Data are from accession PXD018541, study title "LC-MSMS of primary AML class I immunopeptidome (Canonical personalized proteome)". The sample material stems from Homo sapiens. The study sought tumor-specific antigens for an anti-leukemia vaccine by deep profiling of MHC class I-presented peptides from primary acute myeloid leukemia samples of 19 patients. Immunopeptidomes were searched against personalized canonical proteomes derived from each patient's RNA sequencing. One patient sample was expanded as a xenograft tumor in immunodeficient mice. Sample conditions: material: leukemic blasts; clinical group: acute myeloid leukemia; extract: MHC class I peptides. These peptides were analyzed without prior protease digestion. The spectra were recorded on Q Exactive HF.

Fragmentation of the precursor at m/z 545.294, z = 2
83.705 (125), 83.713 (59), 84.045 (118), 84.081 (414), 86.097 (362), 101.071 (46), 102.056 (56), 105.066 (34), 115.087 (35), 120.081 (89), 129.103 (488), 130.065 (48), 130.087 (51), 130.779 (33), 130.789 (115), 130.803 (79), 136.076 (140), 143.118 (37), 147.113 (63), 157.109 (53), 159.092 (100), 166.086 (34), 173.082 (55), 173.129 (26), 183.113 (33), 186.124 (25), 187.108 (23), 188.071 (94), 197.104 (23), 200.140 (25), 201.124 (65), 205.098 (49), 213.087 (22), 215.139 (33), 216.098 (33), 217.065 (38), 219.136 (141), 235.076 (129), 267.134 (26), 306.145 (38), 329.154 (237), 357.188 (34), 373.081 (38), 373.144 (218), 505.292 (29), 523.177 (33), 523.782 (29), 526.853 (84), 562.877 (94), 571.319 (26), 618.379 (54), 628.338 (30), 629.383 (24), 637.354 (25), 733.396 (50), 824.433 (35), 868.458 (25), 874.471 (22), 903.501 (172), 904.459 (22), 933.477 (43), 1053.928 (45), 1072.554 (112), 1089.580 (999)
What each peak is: 84.045 is immonium E-18 | 86.097 is immonium L/I | 102.056 is immonium E | 159.092 is immonium W | 205.098 is y1 | 306.145 is y2 | 357.188 is b3 | 571.319 is b5 | 628.338 is b6 | 733.396 is y6 | 868.458 is b8-17 | 933.477 is y8 | 1089.580 is prec
Best candidate: RAETLGRTW
Certainty: 0.90
Mods: none | Molecular formula: C47H76N16O14 | Intensity explained: 33% | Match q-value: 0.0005 | Precursor neutral mass: 1088.573 Da | Order not shown by the fragments: A2-E3, T4-L5